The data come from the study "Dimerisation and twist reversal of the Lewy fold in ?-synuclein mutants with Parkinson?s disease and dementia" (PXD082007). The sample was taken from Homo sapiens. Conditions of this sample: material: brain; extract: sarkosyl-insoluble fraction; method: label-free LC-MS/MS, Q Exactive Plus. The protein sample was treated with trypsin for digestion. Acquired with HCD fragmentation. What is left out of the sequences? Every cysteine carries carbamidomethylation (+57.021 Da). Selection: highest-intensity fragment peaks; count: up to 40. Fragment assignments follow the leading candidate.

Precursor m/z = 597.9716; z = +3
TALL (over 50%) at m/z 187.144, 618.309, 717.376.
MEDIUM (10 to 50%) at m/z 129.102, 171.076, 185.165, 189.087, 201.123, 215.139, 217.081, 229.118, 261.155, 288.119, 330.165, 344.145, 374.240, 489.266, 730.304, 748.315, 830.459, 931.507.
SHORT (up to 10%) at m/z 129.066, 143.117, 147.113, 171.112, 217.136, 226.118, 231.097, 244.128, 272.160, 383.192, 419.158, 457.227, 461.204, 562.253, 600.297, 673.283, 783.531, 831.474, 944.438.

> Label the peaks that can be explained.
y6 at 717.376 | internal IT-CO at 187.144 | y5 at 618.309 | y2 at 261.155 | b2 at 217.081 | y8 at 931.507 | y7 at 830.459 | y4 at 489.266 | b3 at 330.165 | internal VED at 344.145 | internal IT at 215.139 | y3 at 374.240 | b7-H2O at 730.304 | y1-H2O at 129.102 | b7 at 748.315 | internal DI-CO at 201.123 | internal DI at 229.118 | a2 at 189.087 | internal TEG at 288.119 | y5-H2O at 600.297 | internal IVED at 457.227 | y2-NH3 at 244.128 | internal MTEG at 419.158 | internal GI-CO at 143.117 | y1 at 147.113 | b9-H2O at 944.438 | internal TE at 231.097 | internal GIT at 272.160 | b6-H2O at 673.283 | b4 at 461.204 | b5 at 562.253 | internal GI at 171.112

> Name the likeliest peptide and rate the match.
TDIMTEGITIVEDINK (confident, 99%)